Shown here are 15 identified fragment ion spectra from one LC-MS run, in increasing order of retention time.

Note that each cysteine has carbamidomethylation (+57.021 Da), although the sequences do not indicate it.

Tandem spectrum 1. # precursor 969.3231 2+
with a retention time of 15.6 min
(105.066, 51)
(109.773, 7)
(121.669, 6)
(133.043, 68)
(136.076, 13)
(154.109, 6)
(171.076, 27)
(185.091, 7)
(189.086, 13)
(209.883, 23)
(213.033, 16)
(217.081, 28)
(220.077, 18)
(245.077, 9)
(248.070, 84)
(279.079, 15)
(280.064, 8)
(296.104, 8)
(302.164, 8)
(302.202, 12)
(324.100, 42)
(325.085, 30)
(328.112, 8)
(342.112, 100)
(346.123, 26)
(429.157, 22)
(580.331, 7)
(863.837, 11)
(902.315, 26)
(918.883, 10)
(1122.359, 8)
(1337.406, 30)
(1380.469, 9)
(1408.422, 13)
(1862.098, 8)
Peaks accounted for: 342.112 -> y2 +CY; 217.081 -> b2 +TD; 346.123 -> b3 +E; 902.315 -> b8; 1337.406 -> b11 +CCD; 1408.422 -> b12 +A; 324.100 -> y2-H2O; 328.112 -> b3-H2O; 429.157 -> b4-H2O; 189.086 -> a2; 133.043 -> C(cam) immonium; 136.076 -> Y immonium
Shortlist:
  TDETTCGHCCDATSCY (0.90)
Molecular formula: C72H108N22O33S4
Matched intensity: 50%
Bonds covered: 6 of 15
Precursor neutral mass: 1936.632 Da
Residues the ladder does not order: T1-D2, T4-H8, C9-D11, T13-S14, C15-Y16

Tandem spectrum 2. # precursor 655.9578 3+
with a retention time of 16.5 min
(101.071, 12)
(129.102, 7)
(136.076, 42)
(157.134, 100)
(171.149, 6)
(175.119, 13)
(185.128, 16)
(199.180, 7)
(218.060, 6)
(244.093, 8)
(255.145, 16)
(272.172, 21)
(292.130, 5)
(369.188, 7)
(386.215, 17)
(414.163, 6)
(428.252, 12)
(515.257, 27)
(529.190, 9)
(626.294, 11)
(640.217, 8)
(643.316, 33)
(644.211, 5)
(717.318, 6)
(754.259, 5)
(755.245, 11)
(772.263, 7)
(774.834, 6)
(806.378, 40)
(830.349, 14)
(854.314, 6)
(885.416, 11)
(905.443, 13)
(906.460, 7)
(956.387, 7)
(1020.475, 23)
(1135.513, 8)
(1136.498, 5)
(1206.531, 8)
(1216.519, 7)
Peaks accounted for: 175.119 -> y1 +R; 386.215 -> b3 +AWK; 515.257 -> b4 +E; 643.316 -> b5 +Q; 369.188 -> b3-NH3; 626.294 -> b5-NH3; 101.071 -> Q immonium
Shortlist:
  AWKEQDDDSLTGMNEAR (0.90)
Molecular formula: C80H124N24O32S
Matched intensity: 21%
Bonds covered: 4 of 16
Precursor neutral mass: 1964.852 Da
Residues the ladder does not order: A1-K3, D6-A16

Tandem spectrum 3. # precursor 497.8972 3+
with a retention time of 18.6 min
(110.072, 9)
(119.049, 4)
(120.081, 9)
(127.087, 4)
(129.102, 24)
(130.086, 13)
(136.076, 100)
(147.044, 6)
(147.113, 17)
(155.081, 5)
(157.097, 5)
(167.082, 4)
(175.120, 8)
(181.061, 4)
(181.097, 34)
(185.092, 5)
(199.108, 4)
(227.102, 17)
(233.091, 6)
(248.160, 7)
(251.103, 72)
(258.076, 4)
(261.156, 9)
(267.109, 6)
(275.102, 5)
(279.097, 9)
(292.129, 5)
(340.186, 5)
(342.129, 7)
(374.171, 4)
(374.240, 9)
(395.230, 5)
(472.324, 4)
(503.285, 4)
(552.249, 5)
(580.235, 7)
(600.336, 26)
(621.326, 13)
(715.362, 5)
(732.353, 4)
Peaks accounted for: 147.113 -> y1 +K; 248.160 -> y2 +T; 395.230 -> y3 +F; 621.326 -> y5 +PE; 552.249 -> y9^2; 292.129 -> b2 +YQ; 129.102 -> y1-H2O; 130.086 -> y1-NH3; 732.353 -> y6-H2O; 275.102 -> b2-NH3; 374.171 -> int. PEF; 580.235 -> int. PSEHE; 110.072 -> H immonium; 120.081 -> F immonium; 136.076 -> Y immonium
Shortlist:
  YQPSEHEPEFTK (0.99)
Molecular formula: C67H94N16O23
Matched intensity: 46%
Bonds covered: 6 of 11
Precursor neutral mass: 1490.670 Da
Residues the ladder does not order: Y1-Q2, S4-E7, P8-E9

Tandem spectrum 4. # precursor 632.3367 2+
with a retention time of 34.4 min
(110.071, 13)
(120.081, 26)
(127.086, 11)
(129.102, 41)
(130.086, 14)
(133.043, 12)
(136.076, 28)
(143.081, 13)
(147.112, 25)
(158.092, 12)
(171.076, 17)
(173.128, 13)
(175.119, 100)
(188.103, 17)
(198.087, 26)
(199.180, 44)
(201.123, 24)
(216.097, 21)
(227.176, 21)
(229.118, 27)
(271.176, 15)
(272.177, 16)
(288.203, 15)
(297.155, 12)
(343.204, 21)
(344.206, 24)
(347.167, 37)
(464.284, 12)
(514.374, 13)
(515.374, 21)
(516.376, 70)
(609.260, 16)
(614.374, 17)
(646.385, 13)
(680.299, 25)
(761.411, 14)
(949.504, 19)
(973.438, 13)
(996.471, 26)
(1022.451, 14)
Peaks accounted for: 147.112 -> y1 +K; 464.284 -> y4 +AFV; 949.504 -> y9; 216.097 -> b2 +NT; 129.102 -> y1-H2O; 130.086 -> y1-NH3; 198.087 -> b2-H2O; 297.155 -> b3-H2O; 188.103 -> a2; 120.081 -> F immonium
Shortlist:
  NTVGQATQAFVK (0.90)
Molecular formula: C55H90N16O18
Matched intensity: 23%
Bonds covered: 4 of 11
Precursor neutral mass: 1262.659 Da
Residues the ladder does not order: N1-T2, G4-Q8, A9-V11

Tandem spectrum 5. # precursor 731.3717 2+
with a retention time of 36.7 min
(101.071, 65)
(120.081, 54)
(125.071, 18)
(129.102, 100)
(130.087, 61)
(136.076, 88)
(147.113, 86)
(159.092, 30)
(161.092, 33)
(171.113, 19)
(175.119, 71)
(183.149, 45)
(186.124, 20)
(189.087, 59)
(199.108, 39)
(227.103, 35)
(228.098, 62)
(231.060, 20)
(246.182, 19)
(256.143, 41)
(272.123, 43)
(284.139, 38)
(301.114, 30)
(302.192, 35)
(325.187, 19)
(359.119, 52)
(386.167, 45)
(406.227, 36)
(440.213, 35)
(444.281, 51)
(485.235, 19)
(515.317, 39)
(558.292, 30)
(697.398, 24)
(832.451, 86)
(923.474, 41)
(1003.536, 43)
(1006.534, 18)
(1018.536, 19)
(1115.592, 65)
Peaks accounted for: 147.113 -> y1 +K; 406.227 -> y4 +STA; 832.451 -> y9; 1018.536 -> y10 +W; 1115.592 -> y11 +P; 558.292 -> y11^2; 189.087 -> b2 +TS; 129.102 -> y1-H2O; 130.087 -> y1-NH3; 228.098 -> b3-H2O; 161.092 -> a2; 101.071 -> Q immonium; 159.092 -> W immonium
Shortlist:
  TSGTPWGQGAISTAK (0.90)
Molecular formula: C63H100N18O22
Matched intensity: 42%
Bonds covered: 6 of 14
Precursor neutral mass: 1460.729 Da
Residues the ladder does not order: T1-S2, G3-T4, G7-I11, S12-A14

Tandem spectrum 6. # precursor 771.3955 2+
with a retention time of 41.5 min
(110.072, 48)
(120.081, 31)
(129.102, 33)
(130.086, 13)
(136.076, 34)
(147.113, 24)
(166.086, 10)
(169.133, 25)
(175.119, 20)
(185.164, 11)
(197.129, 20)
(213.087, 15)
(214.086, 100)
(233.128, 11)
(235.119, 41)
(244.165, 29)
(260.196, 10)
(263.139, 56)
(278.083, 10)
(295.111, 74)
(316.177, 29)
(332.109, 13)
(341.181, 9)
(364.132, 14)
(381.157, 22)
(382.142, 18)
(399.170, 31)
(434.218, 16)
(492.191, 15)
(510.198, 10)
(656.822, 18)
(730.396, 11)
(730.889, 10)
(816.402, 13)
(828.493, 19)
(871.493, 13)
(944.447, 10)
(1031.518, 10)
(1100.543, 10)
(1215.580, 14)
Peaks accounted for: 147.113 -> y1 +K; 260.196 -> y2 +L; 235.119 -> b2 +HP; 129.102 -> y1-H2O; 130.086 -> y1-NH3; 316.177 -> b3-H2O; 110.072 -> H immonium
Shortlist:
  HPVLTLDEM(ox)ETLK (0.90)
Molecular formula: C67H112N16O23S
Matched intensity: 21%
Bonds covered: 3 of 12
Precursor neutral mass: 1540.776 Da
Residues the ladder does not order: H1-P2, V3-T11

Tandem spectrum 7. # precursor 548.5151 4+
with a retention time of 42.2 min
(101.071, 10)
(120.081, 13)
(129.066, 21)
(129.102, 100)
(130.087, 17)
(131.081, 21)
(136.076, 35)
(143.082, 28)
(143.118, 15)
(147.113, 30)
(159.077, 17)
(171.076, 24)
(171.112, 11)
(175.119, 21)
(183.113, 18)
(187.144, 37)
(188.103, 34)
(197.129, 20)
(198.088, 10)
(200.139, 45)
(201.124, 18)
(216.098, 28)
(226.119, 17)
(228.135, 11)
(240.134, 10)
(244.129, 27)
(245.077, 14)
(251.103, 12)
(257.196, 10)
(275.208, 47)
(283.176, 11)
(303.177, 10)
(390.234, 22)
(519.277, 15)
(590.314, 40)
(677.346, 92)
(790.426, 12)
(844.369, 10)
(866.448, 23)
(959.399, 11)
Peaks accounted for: 147.113 -> y1 +K; 275.208 -> y2 +K; 390.234 -> y3 +D; 519.277 -> y4 +E; 590.314 -> y5 +A; 677.346 -> y6 +S; 790.426 -> y7 +L; 216.098 -> b2 +NT; 129.102 -> y1-H2O; 130.087 -> y1-NH3; 257.196 -> y2-H2O; 198.088 -> b2-H2O; 188.103 -> a2
Shortlist:
  NTLDDDEKGLADNLSAEDKK (0.90)
Molecular formula: C89H147N25O39
Matched intensity: 47%
Bonds covered: 8 of 19
Precursor neutral mass: 2190.031 Da
Residues the ladder does not order: N1-T2, L3-N13

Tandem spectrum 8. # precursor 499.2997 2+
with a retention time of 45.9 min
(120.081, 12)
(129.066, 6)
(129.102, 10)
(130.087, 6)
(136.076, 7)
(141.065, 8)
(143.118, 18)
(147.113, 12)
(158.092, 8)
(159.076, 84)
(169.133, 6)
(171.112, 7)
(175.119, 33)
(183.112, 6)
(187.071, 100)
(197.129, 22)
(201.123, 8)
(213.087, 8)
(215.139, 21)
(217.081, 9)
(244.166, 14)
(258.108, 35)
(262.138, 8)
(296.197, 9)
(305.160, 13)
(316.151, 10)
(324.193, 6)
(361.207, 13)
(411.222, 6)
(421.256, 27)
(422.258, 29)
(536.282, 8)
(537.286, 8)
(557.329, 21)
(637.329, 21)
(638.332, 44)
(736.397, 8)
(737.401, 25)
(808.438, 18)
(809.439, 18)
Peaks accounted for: 147.113 -> y1 +K; 262.138 -> y2 +D; 361.207 -> y3 +V; 557.329 -> y5 +PV; 129.102 -> y1-H2O; 130.087 -> y1-NH3; 324.193 -> b3-H2O; 215.139 -> a2
Shortlist:
  EIVVPVVDK (0.90)
Molecular formula: C46H80N10O14
Matched intensity: 13%
Bonds covered: 4 of 8
Precursor neutral mass: 996.585 Da
Residues the ladder does not order: E1-V4, P5-V6

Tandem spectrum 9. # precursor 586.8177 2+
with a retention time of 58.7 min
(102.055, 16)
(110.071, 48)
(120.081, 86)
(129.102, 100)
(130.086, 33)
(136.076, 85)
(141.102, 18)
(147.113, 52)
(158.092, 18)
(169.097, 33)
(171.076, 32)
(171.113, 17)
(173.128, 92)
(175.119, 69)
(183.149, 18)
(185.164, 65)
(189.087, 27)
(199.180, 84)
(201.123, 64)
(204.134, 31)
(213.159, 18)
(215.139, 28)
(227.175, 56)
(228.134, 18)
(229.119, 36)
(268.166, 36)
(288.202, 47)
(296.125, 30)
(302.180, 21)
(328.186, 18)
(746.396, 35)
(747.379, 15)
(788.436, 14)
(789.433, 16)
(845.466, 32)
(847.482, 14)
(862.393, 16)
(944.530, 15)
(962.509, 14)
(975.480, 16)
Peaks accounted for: 147.113 -> y1 +K; 204.134 -> y2 +G; 788.436 -> y7; 189.087 -> b2 +TS; 129.102 -> y1-H2O; 130.086 -> y1-NH3; 171.076 -> b2-H2O
Shortlist:
  TSVPAVWIDGK (0.90)
Molecular formula: C54H85N13O16
Matched intensity: 19%
Bonds covered: 4 of 10
Precursor neutral mass: 1171.621 Da
Residues the ladder does not order: T1-S2, V3-P4, A5-D9

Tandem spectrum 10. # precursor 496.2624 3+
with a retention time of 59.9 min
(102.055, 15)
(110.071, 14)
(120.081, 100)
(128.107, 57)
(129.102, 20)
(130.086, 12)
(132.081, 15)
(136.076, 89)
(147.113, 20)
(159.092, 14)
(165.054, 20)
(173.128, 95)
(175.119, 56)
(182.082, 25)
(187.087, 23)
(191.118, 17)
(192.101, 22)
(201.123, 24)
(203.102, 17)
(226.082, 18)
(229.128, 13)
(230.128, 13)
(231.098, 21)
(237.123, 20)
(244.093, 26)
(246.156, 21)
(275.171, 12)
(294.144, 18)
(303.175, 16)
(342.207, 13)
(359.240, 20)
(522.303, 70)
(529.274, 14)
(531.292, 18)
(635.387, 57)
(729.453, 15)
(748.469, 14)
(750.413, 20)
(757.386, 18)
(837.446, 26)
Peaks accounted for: 147.113 -> y1 +K; 529.274 -> y5; 757.386 -> y7 +DL; 201.123 -> b2 +SL; 129.102 -> y1-H2O; 130.086 -> y1-NH3; 173.128 -> a2; 102.055 -> E immonium; 110.071 -> H immonium
Shortlist:
  SLTESLVDLTGHSK (0.90)
Molecular formula: C63H107N17O24
Matched intensity: 21%
Bonds covered: 4 of 13
Precursor neutral mass: 1485.765 Da
Residues the ladder does not order: S1-L2, T3-V7, D8-L9, T10-S13

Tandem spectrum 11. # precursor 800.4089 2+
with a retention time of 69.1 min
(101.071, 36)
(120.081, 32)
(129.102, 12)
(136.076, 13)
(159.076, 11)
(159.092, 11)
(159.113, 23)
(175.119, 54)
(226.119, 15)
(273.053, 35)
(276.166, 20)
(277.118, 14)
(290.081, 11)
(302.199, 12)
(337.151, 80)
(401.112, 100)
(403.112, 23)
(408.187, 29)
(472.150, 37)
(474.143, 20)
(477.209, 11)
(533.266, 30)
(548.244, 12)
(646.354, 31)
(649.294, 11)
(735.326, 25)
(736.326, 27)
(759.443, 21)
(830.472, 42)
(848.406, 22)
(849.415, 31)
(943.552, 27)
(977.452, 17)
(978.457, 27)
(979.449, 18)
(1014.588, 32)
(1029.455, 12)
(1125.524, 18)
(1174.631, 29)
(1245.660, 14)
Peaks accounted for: 175.119 -> y1 +R; 276.166 -> y2 +T; 646.354 -> y6; 759.443 -> y7 +I; 830.472 -> y8 +A; 943.552 -> y9 +L; 1014.588 -> y10 +A; 1174.631 -> y11 +C; 1245.660 -> y12 +A; 337.151 -> b3-H2O; 408.187 -> b4-H2O; 101.071 -> Q immonium
Shortlist:
  EPQACALAIGALETR (0.99)
Molecular formula: C67H114N20O23S
Matched intensity: 40%
Bonds covered: 9 of 14
Precursor neutral mass: 1598.803 Da
Residues the ladder does not order: E1-Q3, G10-E13

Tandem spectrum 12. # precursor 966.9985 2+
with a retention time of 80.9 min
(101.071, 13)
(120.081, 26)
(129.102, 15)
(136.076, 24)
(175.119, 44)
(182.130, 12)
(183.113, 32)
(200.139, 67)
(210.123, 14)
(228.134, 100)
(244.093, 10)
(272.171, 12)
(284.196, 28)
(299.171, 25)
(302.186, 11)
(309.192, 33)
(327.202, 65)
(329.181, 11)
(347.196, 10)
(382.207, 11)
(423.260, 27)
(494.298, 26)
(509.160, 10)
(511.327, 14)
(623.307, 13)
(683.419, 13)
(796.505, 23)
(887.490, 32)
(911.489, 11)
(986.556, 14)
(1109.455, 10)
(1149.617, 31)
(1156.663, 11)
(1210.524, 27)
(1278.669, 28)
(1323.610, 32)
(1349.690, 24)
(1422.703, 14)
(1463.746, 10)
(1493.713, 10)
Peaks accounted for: 347.196 -> y3 +EAK; 623.307 -> y5 +FE; 1109.455 -> y9; 1210.524 -> y10 +T; 1323.610 -> y11 +L; 1422.703 -> y12 +V; 1493.713 -> y13 +A; 228.134 -> b2 +QV; 327.202 -> b3 +V; 511.327 -> b5 +IA; 129.102 -> y1-H2O; 329.181 -> y3-H2O; 210.123 -> b2-H2O; 309.192 -> b3-H2O; 423.260 -> b4-NH3; 494.298 -> b5-NH3; 101.071 -> a1; 200.139 -> a2; 244.093 -> int. NE; 284.196 -> int. VIA; 120.081 -> F immonium
Shortlist:
  QVVIAVLTNEENFEEAK (0.99)
Molecular formula: C85H137N21O30
Matched intensity: 60%
Bonds covered: 9 of 16
Precursor neutral mass: 1931.982 Da
Residues the ladder does not order: Q1-V2, N9-N12, F13-E14, E15-K17

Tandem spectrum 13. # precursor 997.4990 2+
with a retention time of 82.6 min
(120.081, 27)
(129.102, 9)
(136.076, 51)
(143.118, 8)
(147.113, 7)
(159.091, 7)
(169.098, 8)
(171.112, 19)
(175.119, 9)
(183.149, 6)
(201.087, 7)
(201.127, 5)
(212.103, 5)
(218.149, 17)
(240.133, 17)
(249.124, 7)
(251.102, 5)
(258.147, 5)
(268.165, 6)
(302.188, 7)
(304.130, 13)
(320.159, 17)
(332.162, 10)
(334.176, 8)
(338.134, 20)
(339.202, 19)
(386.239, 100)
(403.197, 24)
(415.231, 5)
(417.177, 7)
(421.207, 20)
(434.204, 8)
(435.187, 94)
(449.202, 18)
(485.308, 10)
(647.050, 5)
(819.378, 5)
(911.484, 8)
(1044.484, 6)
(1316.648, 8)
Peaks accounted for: 147.113 -> y1 +K; 218.149 -> y2 +A; 386.239 -> y4 +PA; 485.308 -> y5 +V; 171.112 -> b2 +VA; 334.176 -> b3 +Y; 421.207 -> b4 +S; 129.102 -> y1-H2O; 403.197 -> b4-H2O; 143.118 -> a2; 169.098 -> int. PA; 201.087 -> int. AE; 240.133 -> int. PAA; 251.102 -> int. YS; 268.165 -> int. AVP; 339.202 -> int. AVPA; 120.081 -> F immonium; 136.076 -> Y immonium
Shortlist:
  VAYSVFGSYAEYTAVPAAK (0.90)
Molecular formula: C94H136N20O28
Matched intensity: 57%
Bonds covered: 7 of 18
Precursor neutral mass: 1992.983 Da
Residues the ladder does not order: V1-A2, V5-A14, P16-A17

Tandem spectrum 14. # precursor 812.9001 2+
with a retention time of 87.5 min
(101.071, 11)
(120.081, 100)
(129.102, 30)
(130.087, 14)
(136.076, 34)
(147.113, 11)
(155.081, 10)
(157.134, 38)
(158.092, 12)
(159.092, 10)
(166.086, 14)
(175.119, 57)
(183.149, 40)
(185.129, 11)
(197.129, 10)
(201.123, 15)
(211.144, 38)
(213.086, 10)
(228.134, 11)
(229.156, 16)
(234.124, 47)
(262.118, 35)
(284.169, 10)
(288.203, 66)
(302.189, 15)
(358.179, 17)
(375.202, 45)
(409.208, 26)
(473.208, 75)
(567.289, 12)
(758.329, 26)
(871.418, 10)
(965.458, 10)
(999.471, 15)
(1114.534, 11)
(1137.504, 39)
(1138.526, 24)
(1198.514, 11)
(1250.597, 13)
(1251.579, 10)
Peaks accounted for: 175.119 -> y1 +R; 288.203 -> y2 +L; 965.458 -> y8; 1137.504 -> y10 +GD; 1250.597 -> y11 +L; 262.118 -> b2 +NF; 375.202 -> b3 +L; 158.092 -> y1-NH3; 358.179 -> b3-NH3; 234.124 -> a2; 101.071 -> Q immonium; 120.081 -> F immonium
Shortlist:
  NFLLGDQFSEADLR (0.90)
Molecular formula: C72H109N19O24
Matched intensity: 45%
Bonds covered: 6 of 13
Precursor neutral mass: 1623.786 Da
Residues the ladder does not order: N1-F2, G5-D6, Q7-D12

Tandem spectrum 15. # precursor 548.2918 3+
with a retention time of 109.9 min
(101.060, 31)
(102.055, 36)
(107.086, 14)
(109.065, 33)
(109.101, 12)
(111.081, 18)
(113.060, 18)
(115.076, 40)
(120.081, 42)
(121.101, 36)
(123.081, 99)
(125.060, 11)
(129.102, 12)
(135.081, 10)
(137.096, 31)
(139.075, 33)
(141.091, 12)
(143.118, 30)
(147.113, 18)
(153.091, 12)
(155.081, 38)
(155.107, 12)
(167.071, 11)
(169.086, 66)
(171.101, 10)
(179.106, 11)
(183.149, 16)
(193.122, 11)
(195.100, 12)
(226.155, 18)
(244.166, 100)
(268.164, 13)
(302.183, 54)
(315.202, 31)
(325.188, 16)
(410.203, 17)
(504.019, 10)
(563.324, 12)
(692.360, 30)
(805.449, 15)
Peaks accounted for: 147.113 -> y1 +K; 244.166 -> y2 +P; 315.202 -> y3 +A; 563.324 -> y5 +TF; 692.360 -> y6 +E; 805.449 -> y7 +L; 129.102 -> y1-H2O; 226.155 -> y2-H2O; 410.203 -> b5-H2O; 102.055 -> a1; 268.164 -> int. IGP; 325.188 -> int. GIGP; 120.081 -> F immonium
Shortlist:
  EAGIGPLAELETFAPK (0.90)
Molecular formula: C75H119N17O24
Matched intensity: 34%
Bonds covered: 6 of 15
Precursor neutral mass: 1641.854 Da
Residues the ladder does not order: E1-E9, T12-F13

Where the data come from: The sample material stems from Phaeodactylum tricornutum. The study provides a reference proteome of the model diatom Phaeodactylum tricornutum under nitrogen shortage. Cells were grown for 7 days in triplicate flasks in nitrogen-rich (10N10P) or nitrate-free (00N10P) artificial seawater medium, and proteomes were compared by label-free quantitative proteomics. Experimental condition: strain: Pt1 CCMP2561; material: cells; time: 7 days. Digested with trypsin. Instrument: Q Exactive HF (fragmentation by HCD).